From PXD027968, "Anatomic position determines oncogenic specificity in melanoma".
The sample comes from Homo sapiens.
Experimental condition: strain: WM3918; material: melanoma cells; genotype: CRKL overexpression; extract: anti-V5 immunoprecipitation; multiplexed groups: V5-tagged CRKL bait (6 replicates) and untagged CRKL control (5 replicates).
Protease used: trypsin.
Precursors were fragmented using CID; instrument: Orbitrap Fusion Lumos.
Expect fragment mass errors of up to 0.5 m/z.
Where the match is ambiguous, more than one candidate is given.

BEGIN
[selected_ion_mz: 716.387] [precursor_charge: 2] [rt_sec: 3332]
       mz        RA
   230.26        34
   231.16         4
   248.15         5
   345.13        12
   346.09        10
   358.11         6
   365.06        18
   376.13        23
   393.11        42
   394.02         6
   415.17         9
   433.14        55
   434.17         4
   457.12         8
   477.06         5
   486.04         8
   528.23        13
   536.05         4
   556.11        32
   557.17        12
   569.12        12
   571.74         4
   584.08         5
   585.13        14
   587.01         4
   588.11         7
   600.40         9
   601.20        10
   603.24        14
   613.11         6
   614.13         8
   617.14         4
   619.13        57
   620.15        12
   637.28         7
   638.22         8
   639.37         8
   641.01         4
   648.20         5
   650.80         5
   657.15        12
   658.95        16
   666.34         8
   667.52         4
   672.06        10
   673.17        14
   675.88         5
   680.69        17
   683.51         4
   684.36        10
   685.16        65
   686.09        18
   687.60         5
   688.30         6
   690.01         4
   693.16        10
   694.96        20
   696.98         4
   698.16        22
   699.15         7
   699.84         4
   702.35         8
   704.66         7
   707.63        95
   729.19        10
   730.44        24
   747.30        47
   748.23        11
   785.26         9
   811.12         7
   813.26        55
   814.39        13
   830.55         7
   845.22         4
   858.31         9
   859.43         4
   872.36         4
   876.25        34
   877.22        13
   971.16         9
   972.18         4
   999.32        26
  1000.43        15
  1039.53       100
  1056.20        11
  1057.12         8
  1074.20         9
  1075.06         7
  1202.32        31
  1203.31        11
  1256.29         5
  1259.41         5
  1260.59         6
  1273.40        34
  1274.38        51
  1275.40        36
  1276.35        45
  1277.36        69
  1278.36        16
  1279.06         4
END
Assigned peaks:
y1 376.13
y2 433.14
y3 619.13
y4 747.30
y5 876.25
y6 1039.53
b1 393.11
b2 556.11
b3 685.16
b4 813.26
b5 999.32
y1-H2O 358.11
y2-H2O 415.17
y3-H2O 601.20
y5-H2O 858.31
a1 365.06
a2 528.23
a3 657.15
a4 785.26
p-H2O 2+ 707.63
b1 isotope 394.02
y2 isotope 434.17
b2 isotope 557.17
y3 isotope 620.15
b3 isotope 686.09
y4 isotope 748.23
b4 isotope 814.39
y5-H2O isotope 859.43
y5 isotope 877.22
b5 isotope 1000.43
Leading candidate: (+229.16)-YYEQWGK(+229.16) [confident]
Species: Homo sapiens
Peptide ends: one end was not made by the enzyme